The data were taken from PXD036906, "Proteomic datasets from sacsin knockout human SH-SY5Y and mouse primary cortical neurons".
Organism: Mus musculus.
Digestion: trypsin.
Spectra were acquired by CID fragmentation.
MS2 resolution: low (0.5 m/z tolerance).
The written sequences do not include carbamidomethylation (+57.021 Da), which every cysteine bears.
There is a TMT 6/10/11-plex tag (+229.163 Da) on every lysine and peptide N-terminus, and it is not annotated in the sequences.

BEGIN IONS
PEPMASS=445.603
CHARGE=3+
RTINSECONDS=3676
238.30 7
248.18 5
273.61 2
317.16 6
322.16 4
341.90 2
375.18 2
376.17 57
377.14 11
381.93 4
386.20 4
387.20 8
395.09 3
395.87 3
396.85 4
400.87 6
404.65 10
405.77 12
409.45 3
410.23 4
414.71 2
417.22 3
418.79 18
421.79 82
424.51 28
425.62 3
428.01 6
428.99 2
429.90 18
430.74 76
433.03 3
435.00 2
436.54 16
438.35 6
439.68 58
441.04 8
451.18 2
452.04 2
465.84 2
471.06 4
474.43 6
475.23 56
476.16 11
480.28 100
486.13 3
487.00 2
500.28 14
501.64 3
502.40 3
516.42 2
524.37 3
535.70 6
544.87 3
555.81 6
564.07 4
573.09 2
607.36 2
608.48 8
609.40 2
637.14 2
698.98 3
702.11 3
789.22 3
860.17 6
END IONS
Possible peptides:
1) ETLESAVK | 0.98
Modified residues: only the fixed ones
Calculated mass: 1333.7859 Da
Explained intensity: 62%
Bonds covered: 5 of 7
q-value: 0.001
Protein match: Coiled-coil domain-containing protein 91 (Ccdc91, Q9D8L5)
Protein positions: 302-309
Taxon: Mus musculus
Identified fragments: y1 (376.17); y2 (475.23); y4 2+ (317.16); y6 2+ (438.35); b5 (789.22); b6 2+ (430.74); b7 2+ (480.28); b6-H2O 2+ (421.79); prec-H2O 3+ (439.68); y1 13C (377.14); y2 13C (476.16)